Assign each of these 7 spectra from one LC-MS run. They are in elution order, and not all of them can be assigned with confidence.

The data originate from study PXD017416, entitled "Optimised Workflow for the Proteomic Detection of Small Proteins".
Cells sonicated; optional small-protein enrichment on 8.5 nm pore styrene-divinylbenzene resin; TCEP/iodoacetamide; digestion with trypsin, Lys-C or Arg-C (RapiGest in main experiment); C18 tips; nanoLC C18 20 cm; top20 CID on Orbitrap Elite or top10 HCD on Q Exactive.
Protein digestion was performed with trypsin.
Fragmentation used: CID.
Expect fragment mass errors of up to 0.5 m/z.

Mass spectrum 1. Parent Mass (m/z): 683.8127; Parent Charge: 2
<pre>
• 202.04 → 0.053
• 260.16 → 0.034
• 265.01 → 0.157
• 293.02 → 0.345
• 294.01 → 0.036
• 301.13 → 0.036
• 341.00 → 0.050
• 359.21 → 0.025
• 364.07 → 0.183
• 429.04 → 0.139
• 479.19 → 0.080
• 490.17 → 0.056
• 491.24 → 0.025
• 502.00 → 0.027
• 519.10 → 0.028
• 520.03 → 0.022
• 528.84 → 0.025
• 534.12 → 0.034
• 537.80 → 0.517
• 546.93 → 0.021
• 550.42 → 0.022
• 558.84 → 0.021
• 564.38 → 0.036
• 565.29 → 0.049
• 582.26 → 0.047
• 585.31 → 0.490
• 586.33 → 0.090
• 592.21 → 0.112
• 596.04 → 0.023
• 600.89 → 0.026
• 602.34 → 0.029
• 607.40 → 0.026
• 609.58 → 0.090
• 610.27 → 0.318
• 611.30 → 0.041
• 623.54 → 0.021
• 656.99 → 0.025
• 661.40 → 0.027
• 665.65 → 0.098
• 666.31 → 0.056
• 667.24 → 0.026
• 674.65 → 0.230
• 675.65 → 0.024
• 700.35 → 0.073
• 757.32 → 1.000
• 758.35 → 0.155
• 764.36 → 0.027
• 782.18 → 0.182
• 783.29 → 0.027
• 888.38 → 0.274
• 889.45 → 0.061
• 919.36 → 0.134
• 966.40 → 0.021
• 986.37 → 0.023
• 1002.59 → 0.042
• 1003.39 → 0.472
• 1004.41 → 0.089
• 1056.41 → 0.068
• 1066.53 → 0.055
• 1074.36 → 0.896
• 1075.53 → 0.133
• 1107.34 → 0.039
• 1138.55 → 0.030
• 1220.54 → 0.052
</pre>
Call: YEAN(+0.98)MGDPEVLK [99%]
Ion assignments:
| m/z | ion |
|---|---|
| 260.16 | y2 |
| 265.01 | a2 |
| 293.02 | b2 |
| 359.21 | y3 |
| 364.07 | b3 |
| 479.19 | b4 |
| 537.80 | y10²⁺ |
| 582.26 | a5 |
| 585.31 | y5 |
| 586.33 | y5+i |
| 592.21 | b5-H2O |
| 602.34 | y11²⁺ |
| 610.27 | b5 |
| 611.30 | b5+i |
| 674.65 | precursor-H2O²⁺ |
| 700.35 | y6 |
| 757.32 | y7 |
| 758.35 | y7+i |
| 782.18 | b7 |
| 783.29 | b7+i |
| 888.38 | y8 |
| 889.45 | y8+i |
| 986.37 | y9-NH3 |
| 1003.39 | y9 |
| 1004.41 | y9+i |
| 1056.41 | y10-H2O |
| 1074.36 | y10 |
| 1075.53 | y10+i |
| 1107.34 | b10 |
| 1220.54 | b11 |

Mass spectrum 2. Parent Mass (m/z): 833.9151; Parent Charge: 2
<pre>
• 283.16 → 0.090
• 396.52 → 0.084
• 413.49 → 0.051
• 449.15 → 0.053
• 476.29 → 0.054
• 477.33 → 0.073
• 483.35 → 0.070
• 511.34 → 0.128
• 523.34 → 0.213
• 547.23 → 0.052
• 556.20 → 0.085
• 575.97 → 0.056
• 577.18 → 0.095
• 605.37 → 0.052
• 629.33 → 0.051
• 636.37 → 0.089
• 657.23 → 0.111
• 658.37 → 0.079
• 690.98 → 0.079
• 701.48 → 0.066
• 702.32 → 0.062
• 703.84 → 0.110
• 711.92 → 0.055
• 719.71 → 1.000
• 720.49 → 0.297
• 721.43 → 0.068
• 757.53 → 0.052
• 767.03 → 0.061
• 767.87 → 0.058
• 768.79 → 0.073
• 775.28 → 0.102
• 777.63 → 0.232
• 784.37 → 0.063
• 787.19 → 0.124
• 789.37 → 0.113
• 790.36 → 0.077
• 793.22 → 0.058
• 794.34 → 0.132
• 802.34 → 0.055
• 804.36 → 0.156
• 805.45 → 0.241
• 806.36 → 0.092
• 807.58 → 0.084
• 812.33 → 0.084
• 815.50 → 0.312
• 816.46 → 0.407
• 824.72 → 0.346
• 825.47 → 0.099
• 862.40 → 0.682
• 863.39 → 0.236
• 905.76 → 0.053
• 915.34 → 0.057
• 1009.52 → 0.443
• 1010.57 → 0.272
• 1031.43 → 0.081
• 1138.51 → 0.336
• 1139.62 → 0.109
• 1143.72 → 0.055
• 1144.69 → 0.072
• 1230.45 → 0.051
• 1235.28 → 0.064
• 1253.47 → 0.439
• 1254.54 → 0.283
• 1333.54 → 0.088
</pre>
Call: LDGKN(+0.98)EFPEISTTSK [98%]
Ion assignments:
| m/z | ion |
|---|---|
| 511.34 | b5-H2O |
| 523.34 | y5 |
| 636.37 | y6 |
| 719.71 | y13²⁺ |
| 777.63 | y14²⁺ |
| 787.19 | b7-H2O |
| 805.45 | b7 |
| 806.36 | b7+i |
| 824.72 | precursor-H2O²⁺ |
| 862.40 | y8 |
| 863.39 | y8+i |
| 1009.52 | y9 |
| 1010.57 | y9+i |
| 1031.43 | b9 |
| 1138.51 | y10 |
| 1139.62 | y10+i |
| 1144.69 | b10 |
| 1253.47 | y11 |
| 1254.54 | y11+i |

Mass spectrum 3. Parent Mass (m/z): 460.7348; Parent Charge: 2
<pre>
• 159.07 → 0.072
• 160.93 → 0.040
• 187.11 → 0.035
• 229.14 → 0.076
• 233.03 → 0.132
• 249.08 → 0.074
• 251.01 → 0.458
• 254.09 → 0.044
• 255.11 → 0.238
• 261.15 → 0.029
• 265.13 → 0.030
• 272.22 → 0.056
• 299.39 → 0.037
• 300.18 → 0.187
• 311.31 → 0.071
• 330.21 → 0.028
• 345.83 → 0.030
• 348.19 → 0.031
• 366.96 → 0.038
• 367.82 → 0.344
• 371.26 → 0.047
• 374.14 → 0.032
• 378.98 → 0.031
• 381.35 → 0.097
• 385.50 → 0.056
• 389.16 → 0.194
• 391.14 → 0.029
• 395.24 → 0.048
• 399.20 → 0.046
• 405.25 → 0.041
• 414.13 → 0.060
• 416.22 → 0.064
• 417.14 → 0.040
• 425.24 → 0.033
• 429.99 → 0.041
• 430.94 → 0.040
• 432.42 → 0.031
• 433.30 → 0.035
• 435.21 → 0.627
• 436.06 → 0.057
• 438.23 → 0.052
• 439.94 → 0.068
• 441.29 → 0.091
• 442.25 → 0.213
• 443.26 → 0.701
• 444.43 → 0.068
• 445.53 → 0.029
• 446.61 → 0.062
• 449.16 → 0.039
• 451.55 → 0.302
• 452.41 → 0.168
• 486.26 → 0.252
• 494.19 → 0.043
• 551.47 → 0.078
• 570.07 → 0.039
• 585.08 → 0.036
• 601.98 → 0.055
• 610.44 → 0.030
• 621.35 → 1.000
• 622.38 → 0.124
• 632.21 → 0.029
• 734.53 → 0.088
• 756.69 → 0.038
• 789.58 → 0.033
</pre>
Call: DAIWPYR [70%]
Ion assignments:
| m/z | ion |
|---|---|
| 187.11 | b2 |
| 272.22 | a3 |
| 300.18 | b3 |
| 367.82 | y5²⁺ |
| 435.21 | y3 |
| 436.06 | y3+i |
| 451.55 | precursor-H2O²⁺ |
| 486.26 | b4 |
| 621.35 | y4 |
| 622.38 | y4+i |
| 734.53 | y5 |

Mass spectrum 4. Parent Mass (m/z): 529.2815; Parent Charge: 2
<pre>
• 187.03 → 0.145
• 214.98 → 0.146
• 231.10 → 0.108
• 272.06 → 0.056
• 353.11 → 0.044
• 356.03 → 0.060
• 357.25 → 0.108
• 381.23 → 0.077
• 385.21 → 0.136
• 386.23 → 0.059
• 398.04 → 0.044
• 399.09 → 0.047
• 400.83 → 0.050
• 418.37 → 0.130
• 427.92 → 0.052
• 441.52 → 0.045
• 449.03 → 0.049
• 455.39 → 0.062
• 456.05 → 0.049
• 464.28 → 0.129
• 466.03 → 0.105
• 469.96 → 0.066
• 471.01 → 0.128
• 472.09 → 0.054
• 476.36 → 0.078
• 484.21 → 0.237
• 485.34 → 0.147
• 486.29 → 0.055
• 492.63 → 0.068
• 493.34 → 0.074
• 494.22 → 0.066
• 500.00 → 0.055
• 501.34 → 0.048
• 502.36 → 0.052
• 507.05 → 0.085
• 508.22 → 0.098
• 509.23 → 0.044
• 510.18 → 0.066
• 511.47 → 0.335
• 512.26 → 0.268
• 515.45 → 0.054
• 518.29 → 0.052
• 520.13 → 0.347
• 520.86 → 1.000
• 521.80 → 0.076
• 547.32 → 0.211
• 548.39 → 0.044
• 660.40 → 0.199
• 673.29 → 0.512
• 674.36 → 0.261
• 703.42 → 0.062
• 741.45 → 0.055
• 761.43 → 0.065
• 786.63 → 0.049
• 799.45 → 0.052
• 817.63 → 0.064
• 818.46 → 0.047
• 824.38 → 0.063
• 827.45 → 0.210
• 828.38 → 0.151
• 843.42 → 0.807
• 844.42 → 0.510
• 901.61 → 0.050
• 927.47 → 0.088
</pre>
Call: DVGIYYLSK [99%]
Ion assignments:
| m/z | ion |
|---|---|
| 187.03 | a2 |
| 214.98 | b2 |
| 272.06 | b3 |
| 385.21 | b4 |
| 510.18 | y4 |
| 520.13 | precursor-H2O²⁺ |
| 673.29 | y5 |
| 674.36 | y5+i |
| 824.38 | b7 |
| 843.42 | y7 |
| 844.42 | y7+i |

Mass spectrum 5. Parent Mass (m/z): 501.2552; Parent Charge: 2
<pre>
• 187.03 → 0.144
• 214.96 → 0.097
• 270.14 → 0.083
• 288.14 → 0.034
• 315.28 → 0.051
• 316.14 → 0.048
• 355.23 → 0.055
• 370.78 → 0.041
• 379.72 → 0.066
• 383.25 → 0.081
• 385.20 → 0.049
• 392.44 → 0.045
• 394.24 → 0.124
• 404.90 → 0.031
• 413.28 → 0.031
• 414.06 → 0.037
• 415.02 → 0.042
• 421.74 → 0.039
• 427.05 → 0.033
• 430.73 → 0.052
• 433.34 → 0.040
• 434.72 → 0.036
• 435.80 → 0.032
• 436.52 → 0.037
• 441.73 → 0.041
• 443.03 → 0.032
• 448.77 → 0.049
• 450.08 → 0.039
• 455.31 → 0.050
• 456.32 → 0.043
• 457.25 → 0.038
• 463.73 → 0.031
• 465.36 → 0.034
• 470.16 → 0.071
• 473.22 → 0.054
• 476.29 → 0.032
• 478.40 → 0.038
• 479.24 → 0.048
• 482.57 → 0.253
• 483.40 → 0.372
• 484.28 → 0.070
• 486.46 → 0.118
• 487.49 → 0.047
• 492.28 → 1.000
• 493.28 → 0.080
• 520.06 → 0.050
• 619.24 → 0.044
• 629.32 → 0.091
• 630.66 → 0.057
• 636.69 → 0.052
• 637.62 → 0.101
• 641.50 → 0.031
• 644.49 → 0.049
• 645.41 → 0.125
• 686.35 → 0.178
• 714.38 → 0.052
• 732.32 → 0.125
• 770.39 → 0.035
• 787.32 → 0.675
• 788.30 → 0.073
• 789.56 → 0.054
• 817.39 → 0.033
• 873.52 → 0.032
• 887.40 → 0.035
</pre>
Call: DVTGFVLGGH [99%]
Ion assignments:
| m/z | ion |
|---|---|
| 187.03 | a2 |
| 214.96 | b2 |
| 270.14 | y3 |
| 288.14 | a3 |
| 355.23 | b4-H2O |
| 383.25 | y4 |
| 394.24 | y8²⁺ |
| 492.28 | precursor-H2O²⁺ |
| 619.24 | b6 |
| 629.32 | y6 |
| 686.35 | y7 |
| 714.38 | b7-H2O |
| 732.32 | b7 |
| 787.32 | y8 |
| 788.30 | y8+i |

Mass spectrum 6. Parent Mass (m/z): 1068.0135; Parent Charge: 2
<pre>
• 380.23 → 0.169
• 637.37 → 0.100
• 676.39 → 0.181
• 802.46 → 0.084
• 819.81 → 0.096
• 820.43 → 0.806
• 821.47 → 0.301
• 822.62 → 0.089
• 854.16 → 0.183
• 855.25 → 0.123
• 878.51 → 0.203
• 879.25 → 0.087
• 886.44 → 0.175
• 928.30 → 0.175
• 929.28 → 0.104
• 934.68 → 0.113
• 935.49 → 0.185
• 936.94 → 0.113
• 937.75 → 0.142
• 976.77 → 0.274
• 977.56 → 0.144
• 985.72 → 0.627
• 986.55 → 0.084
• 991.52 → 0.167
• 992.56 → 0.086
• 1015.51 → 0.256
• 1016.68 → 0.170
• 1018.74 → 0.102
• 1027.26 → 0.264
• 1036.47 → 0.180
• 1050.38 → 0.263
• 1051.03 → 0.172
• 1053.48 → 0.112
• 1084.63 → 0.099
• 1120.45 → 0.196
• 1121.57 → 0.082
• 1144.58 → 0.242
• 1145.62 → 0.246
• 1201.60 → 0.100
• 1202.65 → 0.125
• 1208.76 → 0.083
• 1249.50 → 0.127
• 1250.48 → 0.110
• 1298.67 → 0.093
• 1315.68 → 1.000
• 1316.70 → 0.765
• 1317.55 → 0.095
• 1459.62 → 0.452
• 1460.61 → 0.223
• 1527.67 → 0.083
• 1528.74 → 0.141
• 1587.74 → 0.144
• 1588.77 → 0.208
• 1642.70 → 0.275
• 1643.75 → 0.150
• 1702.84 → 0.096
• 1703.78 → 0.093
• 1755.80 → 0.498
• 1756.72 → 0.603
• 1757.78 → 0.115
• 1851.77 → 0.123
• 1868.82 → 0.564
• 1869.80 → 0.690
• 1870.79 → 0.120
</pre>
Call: VYGIDKPLEEGNPDDILTM(+15.99) [99%]
Ion assignments:
| m/z | ion |
|---|---|
| 380.23 | y3 |
| 676.39 | b6 |
| 820.43 | y7 |
| 821.47 | y7+i |
| 878.51 | b16²⁺ |
| 886.44 | b8 |
| 936.94 | y17²⁺ |
| 985.72 | b18²⁺ |
| 991.52 | y9 |
| 992.56 | y9+i |
| 1015.51 | b9 |
| 1016.68 | b9+i |
| 1018.74 | y18²⁺ |
| 1120.45 | y10 |
| 1121.57 | y10+i |
| 1144.58 | b10 |
| 1201.60 | b11 |
| 1249.50 | y11 |
| 1250.48 | y11+i |
| 1298.67 | b12-NH3 |
| 1315.68 | b12 |
| 1316.70 | b12+i |
| 1459.62 | y13 |
| 1460.61 | y13+i |
| 1527.67 | b14 |
| 1587.74 | y14 |
| 1642.70 | b15 |
| 1643.75 | b15+i |
| 1702.84 | y15 |
| 1703.78 | y15+i |
| 1755.80 | b16 |
| 1756.72 | b16+i |
| 1868.82 | b17 |
| 1869.80 | b17+i |

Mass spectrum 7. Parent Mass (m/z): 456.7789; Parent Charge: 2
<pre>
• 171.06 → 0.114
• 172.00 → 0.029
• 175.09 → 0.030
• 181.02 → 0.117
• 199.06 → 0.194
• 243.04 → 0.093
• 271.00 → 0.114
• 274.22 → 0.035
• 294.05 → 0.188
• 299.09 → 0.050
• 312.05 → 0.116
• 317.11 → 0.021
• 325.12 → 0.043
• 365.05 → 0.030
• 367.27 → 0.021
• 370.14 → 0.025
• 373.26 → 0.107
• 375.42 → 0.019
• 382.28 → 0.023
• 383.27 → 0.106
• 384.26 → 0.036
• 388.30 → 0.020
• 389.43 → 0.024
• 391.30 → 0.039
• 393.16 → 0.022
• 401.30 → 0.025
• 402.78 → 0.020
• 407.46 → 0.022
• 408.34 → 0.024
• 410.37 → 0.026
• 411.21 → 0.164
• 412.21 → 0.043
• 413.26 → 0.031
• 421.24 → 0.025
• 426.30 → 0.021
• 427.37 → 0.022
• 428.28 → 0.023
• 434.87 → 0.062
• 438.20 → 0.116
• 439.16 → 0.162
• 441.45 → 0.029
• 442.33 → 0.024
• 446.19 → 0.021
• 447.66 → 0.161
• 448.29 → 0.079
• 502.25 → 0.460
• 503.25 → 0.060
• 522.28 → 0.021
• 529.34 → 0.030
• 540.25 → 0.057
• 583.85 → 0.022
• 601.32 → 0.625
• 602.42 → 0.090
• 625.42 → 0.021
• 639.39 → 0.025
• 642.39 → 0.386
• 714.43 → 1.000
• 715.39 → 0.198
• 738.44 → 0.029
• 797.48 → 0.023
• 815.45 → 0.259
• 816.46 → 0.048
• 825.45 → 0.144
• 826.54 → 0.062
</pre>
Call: PTLVEVVR [99%]
Ion assignments:
| m/z | ion |
|---|---|
| 171.06 | a2 |
| 175.09 | y1 |
| 181.02 | b2-H2O |
| 199.06 | b2 |
| 274.22 | y2 |
| 294.05 | b3-H2O |
| 312.05 | b3 |
| 373.26 | y3 |
| 383.27 | a4 |
| 393.16 | b4-H2O |
| 411.21 | b4 |
| 412.21 | b4+i |
| 447.66 | precursor-H2O²⁺ |
| 502.25 | y4 |
| 503.25 | y4+i |
| 522.28 | b5-H2O |
| 540.25 | b5 |
| 601.32 | y5 |
| 602.42 | y5+i |
| 639.39 | b6 |
| 714.43 | y6 |
| 715.39 | y6+i |
| 738.44 | b7 |
| 797.48 | y7-H2O |
| 815.45 | y7 |
| 816.46 | y7+i |